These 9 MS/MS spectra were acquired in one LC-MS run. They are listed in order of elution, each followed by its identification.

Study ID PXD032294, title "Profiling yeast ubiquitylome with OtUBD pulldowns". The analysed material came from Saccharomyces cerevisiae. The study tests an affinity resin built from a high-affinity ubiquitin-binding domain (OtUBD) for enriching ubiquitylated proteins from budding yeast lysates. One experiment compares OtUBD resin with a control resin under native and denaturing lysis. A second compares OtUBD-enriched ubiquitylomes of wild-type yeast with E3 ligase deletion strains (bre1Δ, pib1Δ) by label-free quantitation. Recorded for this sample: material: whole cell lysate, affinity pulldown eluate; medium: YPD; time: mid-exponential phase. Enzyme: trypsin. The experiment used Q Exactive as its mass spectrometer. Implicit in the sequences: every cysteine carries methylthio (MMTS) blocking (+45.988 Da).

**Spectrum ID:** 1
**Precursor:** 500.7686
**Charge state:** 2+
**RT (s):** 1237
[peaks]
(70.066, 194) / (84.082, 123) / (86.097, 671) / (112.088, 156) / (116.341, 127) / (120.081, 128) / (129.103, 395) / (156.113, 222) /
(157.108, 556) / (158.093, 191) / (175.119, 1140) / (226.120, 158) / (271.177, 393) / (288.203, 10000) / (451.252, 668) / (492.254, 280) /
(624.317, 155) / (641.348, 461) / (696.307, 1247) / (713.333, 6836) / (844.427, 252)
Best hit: RQNAAGDIR, probability 90%
Elemental formula: C39H69N17O14
Explained intensity: 89%
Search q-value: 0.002
Protein's organism: Saccharomyces cerevisiae
Neutral mass: 999.523 Da
Explained peaks:
86.097,imm L/I
112.088,imm R-NH3
157.108,y1-H2O
158.093,y1-NH3
175.119,y1
271.177,y2-NH3
288.203,y2
492.254,parent-NH3²⁺
696.307,b7-NH3
713.333,b7
844.427,y8

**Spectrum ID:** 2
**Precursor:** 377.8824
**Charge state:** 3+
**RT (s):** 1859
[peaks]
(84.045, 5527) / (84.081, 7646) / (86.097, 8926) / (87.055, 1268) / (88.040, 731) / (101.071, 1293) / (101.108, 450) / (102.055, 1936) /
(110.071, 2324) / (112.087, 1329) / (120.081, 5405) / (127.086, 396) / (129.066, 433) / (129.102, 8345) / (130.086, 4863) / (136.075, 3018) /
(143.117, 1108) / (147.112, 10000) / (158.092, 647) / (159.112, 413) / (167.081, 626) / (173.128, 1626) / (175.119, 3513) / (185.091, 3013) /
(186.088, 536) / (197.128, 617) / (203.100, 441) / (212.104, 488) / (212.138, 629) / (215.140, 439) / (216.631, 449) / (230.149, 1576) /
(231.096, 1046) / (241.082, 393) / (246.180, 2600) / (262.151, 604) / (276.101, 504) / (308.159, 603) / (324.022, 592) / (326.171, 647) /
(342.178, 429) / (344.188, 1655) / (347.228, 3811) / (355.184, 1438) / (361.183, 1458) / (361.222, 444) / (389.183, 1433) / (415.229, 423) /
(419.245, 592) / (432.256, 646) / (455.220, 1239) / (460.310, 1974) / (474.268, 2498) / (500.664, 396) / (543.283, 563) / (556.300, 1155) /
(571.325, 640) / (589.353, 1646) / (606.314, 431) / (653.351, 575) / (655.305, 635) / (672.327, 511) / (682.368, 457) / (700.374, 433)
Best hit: TKNAQEITVK, probability 99%
Elemental formula: C48H86N14O17
Explained intensity: 59%
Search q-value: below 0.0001
Protein's organism: Saccharomyces cerevisiae
Neutral mass: 1130.625 Da
Explained peaks:
84.045,imm E-H2O
84.081,imm K-NH3
86.097,imm L/I
87.055,imm N
101.071,imm Q
101.108,imm K
102.055,imm E
129.102,y1-H2O
130.086,y1-NH3
147.112,y1
212.138,b2-H2O
230.149,b2
246.180,y2
344.188,b3
347.228,y3
415.229,b4
460.310,y4
543.283,b5
589.353,y5
655.305,b6-NH3
672.327,b6

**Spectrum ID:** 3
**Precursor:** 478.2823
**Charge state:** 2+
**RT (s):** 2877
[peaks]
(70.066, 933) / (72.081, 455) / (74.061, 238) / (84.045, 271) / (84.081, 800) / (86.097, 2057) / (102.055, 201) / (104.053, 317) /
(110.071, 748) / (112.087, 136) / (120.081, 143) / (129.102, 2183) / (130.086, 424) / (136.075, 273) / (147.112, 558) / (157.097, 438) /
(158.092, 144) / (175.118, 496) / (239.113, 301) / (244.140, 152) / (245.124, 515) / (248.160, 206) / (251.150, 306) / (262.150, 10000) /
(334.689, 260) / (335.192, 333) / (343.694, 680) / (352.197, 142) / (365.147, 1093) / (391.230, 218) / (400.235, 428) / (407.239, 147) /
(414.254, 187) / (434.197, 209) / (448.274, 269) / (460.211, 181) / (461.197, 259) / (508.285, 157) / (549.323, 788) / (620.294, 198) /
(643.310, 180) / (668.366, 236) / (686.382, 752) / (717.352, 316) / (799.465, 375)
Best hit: GVLHTLSTK, probability 99%
Elemental formula: C42H74N12O13
Explained intensity: 43%
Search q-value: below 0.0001
Protein's organism: Saccharomyces cerevisiae
Neutral mass: 954.550 Da
Explained peaks:
72.081,imm V
74.061,imm T
84.081,imm K-NH3
86.097,imm L/I
110.071,imm H
129.102,a2
130.086,y1-NH3
147.112,y1
157.097,b2
248.160,y2
334.689,y6-H2O²⁺
335.192,y3
343.694,y6²⁺
352.197,internal-LHT
391.230,y7-H2O²⁺
400.235,y7²⁺
407.239,b4
448.274,y4
508.285,b5
549.323,y5
668.366,y6-H2O
686.382,y6
799.465,y7

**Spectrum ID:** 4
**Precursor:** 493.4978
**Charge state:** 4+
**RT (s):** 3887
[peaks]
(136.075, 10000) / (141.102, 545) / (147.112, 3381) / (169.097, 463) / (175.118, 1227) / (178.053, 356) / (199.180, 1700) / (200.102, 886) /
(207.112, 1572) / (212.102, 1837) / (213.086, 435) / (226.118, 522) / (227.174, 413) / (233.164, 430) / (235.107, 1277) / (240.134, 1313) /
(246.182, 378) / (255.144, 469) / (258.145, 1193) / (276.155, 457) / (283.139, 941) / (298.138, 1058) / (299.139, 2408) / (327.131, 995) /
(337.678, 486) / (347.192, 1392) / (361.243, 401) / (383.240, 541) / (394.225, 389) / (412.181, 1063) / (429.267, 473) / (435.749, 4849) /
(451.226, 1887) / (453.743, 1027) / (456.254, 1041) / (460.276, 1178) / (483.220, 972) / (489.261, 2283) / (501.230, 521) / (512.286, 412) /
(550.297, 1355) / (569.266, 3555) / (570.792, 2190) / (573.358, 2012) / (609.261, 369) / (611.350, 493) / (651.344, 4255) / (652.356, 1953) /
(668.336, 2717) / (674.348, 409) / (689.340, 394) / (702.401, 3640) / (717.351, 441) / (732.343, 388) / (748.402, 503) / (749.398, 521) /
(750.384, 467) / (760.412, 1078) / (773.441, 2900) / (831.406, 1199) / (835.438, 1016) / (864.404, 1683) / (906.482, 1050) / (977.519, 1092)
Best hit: NKGGPDVYYAASHVEHVK, probability 99%
Elemental formula: C88H131N25O27
Explained intensity: 41%
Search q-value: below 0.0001
Protein's organism: Saccharomyces cerevisiae
Neutral mass: 1969.962 Da
Explained peaks:
136.075,imm Y
147.112,y1
212.102,internal-GGP
226.118,b2-NH3
246.182,y2
283.139,b3-NH3
327.131,internal-GGPD
383.240,y3
453.743,y8²⁺
489.261,y9²⁺
512.286,y4
569.266,b6
570.792,y10²⁺
611.350,y5
668.336,b7
748.402,y6
831.406,b8
835.438,y7
906.482,y8
977.519,y9

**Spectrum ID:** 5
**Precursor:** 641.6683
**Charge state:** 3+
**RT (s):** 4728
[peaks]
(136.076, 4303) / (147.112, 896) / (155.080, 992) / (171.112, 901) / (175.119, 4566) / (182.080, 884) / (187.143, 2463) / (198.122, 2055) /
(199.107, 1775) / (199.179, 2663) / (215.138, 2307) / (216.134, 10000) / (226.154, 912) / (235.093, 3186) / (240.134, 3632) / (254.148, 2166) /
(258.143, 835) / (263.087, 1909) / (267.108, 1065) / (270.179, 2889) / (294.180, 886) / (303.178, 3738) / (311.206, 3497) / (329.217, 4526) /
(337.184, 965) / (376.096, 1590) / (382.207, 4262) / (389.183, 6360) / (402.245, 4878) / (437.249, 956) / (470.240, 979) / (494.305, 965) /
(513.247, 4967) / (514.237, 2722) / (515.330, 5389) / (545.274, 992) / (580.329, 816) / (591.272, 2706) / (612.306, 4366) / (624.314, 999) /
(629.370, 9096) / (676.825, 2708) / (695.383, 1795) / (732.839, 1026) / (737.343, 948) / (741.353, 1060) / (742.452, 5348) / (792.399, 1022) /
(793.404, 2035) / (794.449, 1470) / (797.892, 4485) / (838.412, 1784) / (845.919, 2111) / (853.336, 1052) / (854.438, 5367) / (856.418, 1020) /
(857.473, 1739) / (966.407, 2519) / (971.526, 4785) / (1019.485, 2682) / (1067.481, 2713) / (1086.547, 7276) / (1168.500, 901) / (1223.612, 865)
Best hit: SKLLEEHDNDLNLVQR, probability 99%
Elemental formula: C81H135N25O29
Explained intensity: 55%
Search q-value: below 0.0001
Protein's organism: Saccharomyces cerevisiae
Neutral mass: 1921.983 Da
Explained peaks:
175.119,y1
198.122,b2-H2O
199.107,b2-NH3
216.134,b2
267.108,internal-EH
303.178,y2
311.206,b3-H2O
329.217,b3
402.245,y3
515.330,y4
591.272,b10²⁺
612.306,y10²⁺
629.370,y5
676.825,y11²⁺
732.839,y12-NH3²⁺
741.353,y12²⁺
742.452,y6
797.892,y13²⁺
845.919,y14-NH3²⁺
854.438,y14²⁺
857.473,y7
971.526,y8
1086.547,y9
1223.612,y10

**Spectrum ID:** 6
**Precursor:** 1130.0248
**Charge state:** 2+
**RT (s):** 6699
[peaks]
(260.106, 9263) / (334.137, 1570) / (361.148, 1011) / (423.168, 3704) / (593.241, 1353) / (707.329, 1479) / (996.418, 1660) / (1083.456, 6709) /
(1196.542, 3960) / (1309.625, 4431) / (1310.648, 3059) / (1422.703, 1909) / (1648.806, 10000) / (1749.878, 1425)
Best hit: MQYSTPEILLSSSDSGSNAGSK, probability 90%
Elemental formula: C93H151N25O38S
Explained intensity: 89%
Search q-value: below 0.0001
Protein's organism: Saccharomyces cerevisiae
Neutral mass: 2258.035 Da
Explained peaks:
260.106,b2
423.168,b3
593.241,b5-H2O
707.329,y8
996.418,y11
1083.456,y12
1196.542,y13
1309.625,y14
1422.703,y15
1648.806,y17
1749.878,y18

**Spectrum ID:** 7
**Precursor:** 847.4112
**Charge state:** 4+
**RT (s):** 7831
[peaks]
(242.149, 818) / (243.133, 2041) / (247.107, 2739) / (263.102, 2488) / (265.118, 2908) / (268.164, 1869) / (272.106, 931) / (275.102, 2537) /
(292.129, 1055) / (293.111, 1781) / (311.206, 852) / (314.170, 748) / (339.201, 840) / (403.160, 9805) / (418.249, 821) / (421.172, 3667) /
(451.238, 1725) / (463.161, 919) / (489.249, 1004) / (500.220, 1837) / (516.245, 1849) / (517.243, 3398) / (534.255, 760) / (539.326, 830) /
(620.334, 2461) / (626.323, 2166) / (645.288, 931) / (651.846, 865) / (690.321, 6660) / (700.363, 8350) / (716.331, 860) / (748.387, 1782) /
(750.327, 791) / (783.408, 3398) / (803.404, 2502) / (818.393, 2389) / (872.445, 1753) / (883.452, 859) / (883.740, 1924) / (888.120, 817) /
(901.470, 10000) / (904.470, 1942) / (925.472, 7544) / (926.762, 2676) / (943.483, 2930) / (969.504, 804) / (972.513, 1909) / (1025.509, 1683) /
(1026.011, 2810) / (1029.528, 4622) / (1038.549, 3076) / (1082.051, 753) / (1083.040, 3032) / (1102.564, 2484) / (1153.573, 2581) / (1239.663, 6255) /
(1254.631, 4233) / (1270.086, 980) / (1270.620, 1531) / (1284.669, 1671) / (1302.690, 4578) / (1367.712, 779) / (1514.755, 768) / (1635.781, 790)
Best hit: EYQLEALTEM(+15.99)LTGQKPTGPGGAASHLPNAM(+15.99)NK, probability 90%
Elemental formula: C144H232N40O50S2
Explained intensity: 30%
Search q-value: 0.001
Protein's organism: Saccharomyces cerevisiae
Neutral mass: 3385.616 Da
Explained peaks:
265.118,a2
275.102,b2-H2O
293.111,b2
314.170,internal-LEA
403.160,b3-H2O
421.172,b3
516.245,b4-H2O
534.255,b4
626.323,y6-CH4SO
645.288,b5-H2O
690.321,y6
716.331,b6-H2O
803.404,y7
818.393,y17²⁺
1025.509,y21²⁺
1026.011,y21²⁺+i
1082.051,y22²⁺
1270.620,y25²⁺
1635.781,y17

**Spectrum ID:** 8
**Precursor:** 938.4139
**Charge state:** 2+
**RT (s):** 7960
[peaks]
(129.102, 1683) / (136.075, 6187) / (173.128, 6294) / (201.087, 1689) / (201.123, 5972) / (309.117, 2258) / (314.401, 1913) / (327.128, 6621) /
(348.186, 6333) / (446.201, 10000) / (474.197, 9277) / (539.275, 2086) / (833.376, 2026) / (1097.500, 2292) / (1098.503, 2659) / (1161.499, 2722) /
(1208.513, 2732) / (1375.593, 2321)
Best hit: (-17.03)-QTNFLQDM(+15.99)M(+15.99)SGFLGGSK, probability 90%
Elemental formula: C80H122N20O28S2
Explained intensity: 58%
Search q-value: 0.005
Protein's organism: Saccharomyces cerevisiae
Neutral mass: 1874.813 Da
Explained peaks:
129.102,y1-H2O
309.117,b3-H2O
327.128,b3
348.186,y4
446.201,a4
474.197,b4
1097.500,y11-CH4SO
1098.503,y11-CH4SO+i
1161.499,y11

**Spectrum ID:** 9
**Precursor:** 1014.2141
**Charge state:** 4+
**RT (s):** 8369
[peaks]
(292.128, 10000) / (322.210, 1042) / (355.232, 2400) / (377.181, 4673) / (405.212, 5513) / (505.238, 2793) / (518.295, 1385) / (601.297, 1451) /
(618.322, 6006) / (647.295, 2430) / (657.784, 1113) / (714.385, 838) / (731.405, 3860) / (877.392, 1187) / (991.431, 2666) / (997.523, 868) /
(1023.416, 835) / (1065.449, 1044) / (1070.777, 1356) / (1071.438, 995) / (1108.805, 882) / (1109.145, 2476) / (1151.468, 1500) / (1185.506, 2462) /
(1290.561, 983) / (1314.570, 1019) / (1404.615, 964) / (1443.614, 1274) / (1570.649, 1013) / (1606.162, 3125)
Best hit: NVYQLLIATDDTEYIKEEDDEIEEGHNTENQEEK, probability 90%
Elemental formula: C171H261N43O71
Explained intensity: 81%
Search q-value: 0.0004
Protein's organism: Saccharomyces cerevisiae
Neutral mass: 4052.827 Da
Explained peaks:
292.128,internal-YQ
355.232,internal-QLL
377.181,b3
405.212,internal-YQL
505.238,b4
518.295,internal-YQLL
601.297,b5-NH3
618.322,b5
647.295,y5
657.784,y11²⁺
714.385,b6-NH3
731.405,b6
877.392,y7
991.431,y8
1070.777,y27³⁺
1151.468,y19²⁺
1185.506,y10
1314.570,y11
1404.615,y23²⁺
1443.614,y12